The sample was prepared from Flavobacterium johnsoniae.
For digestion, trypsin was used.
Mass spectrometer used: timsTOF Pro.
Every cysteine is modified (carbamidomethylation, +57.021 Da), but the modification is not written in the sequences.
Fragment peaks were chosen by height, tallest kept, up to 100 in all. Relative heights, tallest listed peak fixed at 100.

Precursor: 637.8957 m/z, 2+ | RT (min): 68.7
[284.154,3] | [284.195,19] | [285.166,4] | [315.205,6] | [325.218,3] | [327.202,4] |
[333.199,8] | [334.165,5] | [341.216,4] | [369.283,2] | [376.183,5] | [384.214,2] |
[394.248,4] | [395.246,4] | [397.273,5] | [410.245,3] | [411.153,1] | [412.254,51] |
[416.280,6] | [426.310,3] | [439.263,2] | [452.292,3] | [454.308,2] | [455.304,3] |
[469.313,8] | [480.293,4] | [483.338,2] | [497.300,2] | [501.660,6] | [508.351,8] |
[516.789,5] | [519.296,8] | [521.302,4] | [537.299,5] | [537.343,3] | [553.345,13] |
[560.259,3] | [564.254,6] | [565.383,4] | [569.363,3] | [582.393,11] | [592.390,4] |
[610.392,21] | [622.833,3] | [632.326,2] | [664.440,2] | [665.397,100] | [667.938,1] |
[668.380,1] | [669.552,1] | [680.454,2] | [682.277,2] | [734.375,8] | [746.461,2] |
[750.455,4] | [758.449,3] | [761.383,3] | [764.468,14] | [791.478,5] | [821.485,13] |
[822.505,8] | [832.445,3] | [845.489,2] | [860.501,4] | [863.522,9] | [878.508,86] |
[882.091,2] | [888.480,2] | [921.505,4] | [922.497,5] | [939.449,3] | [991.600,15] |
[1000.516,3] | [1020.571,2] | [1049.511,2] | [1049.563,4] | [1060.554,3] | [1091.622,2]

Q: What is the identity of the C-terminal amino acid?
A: Lysine (K).

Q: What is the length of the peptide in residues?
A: It has 14 residues.

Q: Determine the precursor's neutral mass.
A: From (m/z − 1.00728) × 2 we get 1273.777 Da.

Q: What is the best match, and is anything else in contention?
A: GILLGGVPGVPPAK
Confidence in the match: very strong

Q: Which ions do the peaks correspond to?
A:
315.205 → y3
412.254 → y4
665.397 → y7
333.199 → y7 2+
821.485 → y9
878.508 → y10
991.600 → y11
284.195 → b3
454.308 → b5
610.392 → b7
764.468 → b9
863.522 → b10
592.390 → b7-H2O
746.461 → b9-H2O
426.310 → a5
582.393 → a7
327.202 → internal LGGV
341.216 → internal LLGG
519.296 → internal PGVPPA

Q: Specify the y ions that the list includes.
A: y3, y4, y7, y9, y10 and y11.

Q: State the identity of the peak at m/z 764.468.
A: m/z 764.468 = b9; the first 9 residues (GILLGGVPG), charge 1+.

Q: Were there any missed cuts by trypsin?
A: None present.

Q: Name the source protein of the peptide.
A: Alanine dehydrogenase (BKM63_01455, A0A1J7CWB6), residues 157 to 170 (other genes whose proteins hold it: 1).